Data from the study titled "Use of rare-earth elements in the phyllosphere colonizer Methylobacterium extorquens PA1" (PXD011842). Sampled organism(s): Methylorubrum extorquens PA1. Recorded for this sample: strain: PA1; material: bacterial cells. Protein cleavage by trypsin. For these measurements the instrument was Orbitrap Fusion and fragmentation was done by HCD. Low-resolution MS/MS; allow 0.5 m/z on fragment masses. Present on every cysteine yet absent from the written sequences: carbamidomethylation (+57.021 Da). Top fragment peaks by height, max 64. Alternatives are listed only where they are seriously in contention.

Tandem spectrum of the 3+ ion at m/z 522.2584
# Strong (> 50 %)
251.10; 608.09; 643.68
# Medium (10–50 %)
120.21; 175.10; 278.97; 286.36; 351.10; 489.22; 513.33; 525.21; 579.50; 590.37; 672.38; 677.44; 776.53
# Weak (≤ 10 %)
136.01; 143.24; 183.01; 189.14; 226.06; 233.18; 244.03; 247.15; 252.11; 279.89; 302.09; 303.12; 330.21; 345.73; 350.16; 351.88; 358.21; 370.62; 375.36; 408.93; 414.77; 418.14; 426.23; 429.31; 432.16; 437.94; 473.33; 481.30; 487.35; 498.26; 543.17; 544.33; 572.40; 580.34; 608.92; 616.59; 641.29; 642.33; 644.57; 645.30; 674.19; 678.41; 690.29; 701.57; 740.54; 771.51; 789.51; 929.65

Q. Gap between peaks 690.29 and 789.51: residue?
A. Peak-to-peak difference 99.22; matches valine (V), residue mass 99.07.

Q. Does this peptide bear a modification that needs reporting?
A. No, none to report.

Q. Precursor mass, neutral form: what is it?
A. The expression (m/z − 1.00728) × 3 evaluates to 1563.753 Da.

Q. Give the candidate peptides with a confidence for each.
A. EADQVFVVSTGEGAR [99%]

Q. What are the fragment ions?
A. imm. F at 120.21, y1 at 175.10, y3 at 303.12, b4-H2O at 426.23, y4 at 432.16, y5 at 489.22, b5-H2O at 525.21, b5 at 543.17, y6 at 590.37, b6-H2O at 672.38, y7 at 677.44, y7 13C at 678.41, b6 at 690.29, y8 at 776.53, b7 at 789.51